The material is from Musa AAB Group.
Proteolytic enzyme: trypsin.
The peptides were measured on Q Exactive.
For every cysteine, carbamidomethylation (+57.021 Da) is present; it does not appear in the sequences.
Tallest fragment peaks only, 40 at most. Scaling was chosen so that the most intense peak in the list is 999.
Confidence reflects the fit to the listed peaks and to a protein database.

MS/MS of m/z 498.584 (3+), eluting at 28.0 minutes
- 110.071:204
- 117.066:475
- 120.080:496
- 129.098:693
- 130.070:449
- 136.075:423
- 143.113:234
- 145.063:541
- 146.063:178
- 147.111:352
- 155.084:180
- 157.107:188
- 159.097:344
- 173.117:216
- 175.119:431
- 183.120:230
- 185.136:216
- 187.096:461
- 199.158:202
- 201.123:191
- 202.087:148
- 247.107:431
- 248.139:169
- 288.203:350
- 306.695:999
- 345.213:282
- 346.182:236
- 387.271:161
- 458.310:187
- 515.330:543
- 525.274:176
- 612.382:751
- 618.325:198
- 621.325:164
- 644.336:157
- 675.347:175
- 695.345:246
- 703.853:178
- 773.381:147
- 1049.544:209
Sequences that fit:
#1 SGNSVNWKEFPTK: secure
Modifications: none | Chemical formula: C67H100N18O21 | Monoisotopic mass: 1492.7310 Da | Backbone bonds with an ion: 7 of 12 | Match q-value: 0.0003 | From protein: Alpha-1,4 glucan phosphorylase (GSMUA_145150.1, A0A804IYT3) | Neutral mass: 1492.730 Da | Order not shown by the fragments: S4-V5, N6-K8, E9-F10, P11-T12
Annotation: 147.111 is y1 +K | 345.213 is y3 +PT | 621.325 is y5 +EF | 1049.544 is y8 +NWK | 525.274 is y8 2+ | 618.325 is y10 2+ +SV | 675.347 is y11 2+ +N | 703.853 is y12 2+ +G | 145.063 is b2 +SG | 695.345 is y12-NH3 2+ | 117.066 is a2 | 120.080 is F immonium